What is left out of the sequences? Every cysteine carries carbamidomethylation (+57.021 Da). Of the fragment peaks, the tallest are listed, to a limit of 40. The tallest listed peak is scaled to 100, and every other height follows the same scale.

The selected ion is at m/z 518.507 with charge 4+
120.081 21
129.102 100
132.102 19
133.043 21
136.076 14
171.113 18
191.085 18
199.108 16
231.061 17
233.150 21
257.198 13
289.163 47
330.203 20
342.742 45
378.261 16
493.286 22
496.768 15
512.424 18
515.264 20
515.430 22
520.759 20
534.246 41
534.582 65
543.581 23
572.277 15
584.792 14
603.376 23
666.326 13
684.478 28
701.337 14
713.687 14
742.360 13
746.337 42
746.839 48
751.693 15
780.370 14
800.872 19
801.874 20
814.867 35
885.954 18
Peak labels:
m/z 746.839: b11 2+ 13C
m/z 746.337: b11 2+
m/z 814.867: b12 2+
m/z 543.581: b12 3+
m/z 233.150: y2
m/z 133.043: immonium C(cam)
m/z 120.081: immonium F
m/z 520.759: b8 2+
m/z 330.203: y3
m/z 132.102: y1
m/z 584.792: b9 2+
m/z 136.076: immonium Y
m/z 666.326: b10 2+
Top hit: DRCPKVFHQYCHIPTI
Posterior probability: 0.99
Also possible: none
Molecular formula: C92H139N27O24S2; Intensity explained: 31%; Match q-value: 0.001; Observed mass: 2069.999 Da; Residues whose order the peaks leave open: D1-H8

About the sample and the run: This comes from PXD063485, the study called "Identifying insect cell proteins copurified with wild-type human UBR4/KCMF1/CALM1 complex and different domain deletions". Species of origin: Trichoplusia ni. Experimental condition: strain: High Five cells; material: purified recombinant human UBR4/KCMF1/CALM1 complex with copurified insect proteins; extract: HisTrap affinity and size-exclusion purification. The sample was digested using Asp-N. How were the spectra acquired? On Orbitrap Exploris 480, using HCD.